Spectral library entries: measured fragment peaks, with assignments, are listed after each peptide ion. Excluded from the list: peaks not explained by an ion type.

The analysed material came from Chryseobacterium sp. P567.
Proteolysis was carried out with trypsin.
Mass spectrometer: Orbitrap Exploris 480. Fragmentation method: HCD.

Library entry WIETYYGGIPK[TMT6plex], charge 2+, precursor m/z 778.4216
136.076 / 12% imm(Y)
159.092 / 13% imm(W)
213.087 / 4% internal ET-H2O
230.170 / 15% cleaved tag
231.098 / 2% internal ET
237.123 / 2% internal TY-CO
243.134 / 2% internal IE
265.118 / 2% internal TY
272.176 / 34% a2
278.113 / 2% internal YGG
299.139 / 2% internal YY-CO
300.171 / 10% b2
326.171 / 3% internal IET-H2O
327.133 / 1% internal YY
344.182 / 2% internal IET
376.150 / 5% internal ETY-H2O
376.276 / 10% y1
394.160 / 2% internal ETY
429.213 / 4% b3
473.328 / 100% y2
512.251 / 3% b4-H2O
530.264 / 2% b4
586.412 / 4% y3
643.434 / 7% y4
700.455 / 25% y5
863.517 / 21% y6
1026.581 / 5% y7
1127.629 / 4% y8
1256.673 / 3% y9
Posterior probability: 0.99

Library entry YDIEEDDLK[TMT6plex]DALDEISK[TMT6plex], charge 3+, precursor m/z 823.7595
136.075 / 10% imm(Y)
187.071 / 7% internal DA
201.123 / 5% internal IS
229.118 / 5% internal DI
230.170 / 47% cleaved tag
245.077 / 7% internal ED
300.155 / 5% internal DAL
342.093 / 4% internal EDD-H2O
358.159 / 5% internal DIE
360.103 / 5% internal EDD
376.276 / 46% y1
463.307 / 99% y2
576.392 / 55% y3
687.423 / 9% y4-H2O
705.433 / 59% y4
724.341 / 23% b10-H2O^2+
733.347 / 56% b10^2+
768.865 / 26% b11^2+
820.460 / 100% y5
882.920 / 5% b13^2+
933.544 / 42% y6
1004.581 / 37% y7
1101.599 / 4% y8-H2O
1119.608 / 47% y8
Posterior probability: 0.99

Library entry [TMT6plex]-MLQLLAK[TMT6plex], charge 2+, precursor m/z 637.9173
230.170 / 100% cleaved tag
242.150 / 7% internal LQ
333.216 / 22% a1
355.235 / 3% internal LQL
361.211 / 51% b1
376.276 / 63% y1
429.302 / 3% y2-H2O
446.300 / 9% a2
447.312 / 42% y2
474.294 / 34% b2
560.396 / 59% y3
574.358 / 10% a3
602.353 / 58% b3
628.914 / 3% p-H2O^2+
629.405 / 9% p-NH3^2+
673.481 / 35% y4
687.441 / 7% a4
715.436 / 43% b4
784.514 / 9% y5-NH3
800.530 / 4% a5
801.540 / 29% y5
828.520 / 36% b5
899.557 / 18% b6
914.622 / 33% y6
Posterior probability: 0.99